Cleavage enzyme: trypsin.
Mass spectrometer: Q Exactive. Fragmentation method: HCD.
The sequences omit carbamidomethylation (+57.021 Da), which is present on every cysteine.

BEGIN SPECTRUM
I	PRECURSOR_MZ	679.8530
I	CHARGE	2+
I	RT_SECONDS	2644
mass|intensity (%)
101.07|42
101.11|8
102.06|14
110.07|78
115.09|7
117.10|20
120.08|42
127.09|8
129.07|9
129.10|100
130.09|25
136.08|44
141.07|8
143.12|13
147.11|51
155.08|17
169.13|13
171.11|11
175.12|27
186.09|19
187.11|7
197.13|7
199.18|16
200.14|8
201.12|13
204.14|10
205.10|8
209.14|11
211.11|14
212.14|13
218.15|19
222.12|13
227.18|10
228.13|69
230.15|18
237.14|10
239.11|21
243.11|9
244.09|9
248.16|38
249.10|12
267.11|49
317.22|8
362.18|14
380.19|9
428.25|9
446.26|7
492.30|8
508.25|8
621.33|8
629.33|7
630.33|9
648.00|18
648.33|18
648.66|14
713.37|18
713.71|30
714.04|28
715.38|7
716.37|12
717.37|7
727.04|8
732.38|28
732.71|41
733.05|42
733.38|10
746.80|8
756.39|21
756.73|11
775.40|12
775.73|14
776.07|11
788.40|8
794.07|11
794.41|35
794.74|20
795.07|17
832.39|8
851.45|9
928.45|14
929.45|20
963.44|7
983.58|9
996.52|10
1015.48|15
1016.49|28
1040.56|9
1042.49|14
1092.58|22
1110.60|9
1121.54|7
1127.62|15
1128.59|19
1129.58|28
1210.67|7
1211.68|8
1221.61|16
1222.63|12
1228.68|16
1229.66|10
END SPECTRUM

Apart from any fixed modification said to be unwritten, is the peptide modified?
No, there is none to report.

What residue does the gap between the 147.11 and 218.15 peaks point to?
Delta = 71.04; match: alanine (A) (residue mass 71.04).

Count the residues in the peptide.
Residues: 11.

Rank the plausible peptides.
HEIQIYEEVAK - 99%

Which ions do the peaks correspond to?
147.11,y1
218.15,y2
317.22,y3
446.26,y4
851.45,y7
1092.58,y9
267.11,b2
380.19,b3
508.25,b4
621.33,b5
1042.49,b8
129.10,y1-H2O
130.09,y1-NH3
200.14,y2-H2O
201.12,y2-NH3
428.25,y4-H2O
249.10,b2-H2O
362.18,b3-H2O
239.11,a2
101.07,imm(Q)
101.11,imm(K)
102.06,imm(E)
110.07,imm(H)
136.08,imm(Y)

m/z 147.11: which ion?
The peak at m/z 147.11 comes from y1, that is, the last residue (K), charge 1+.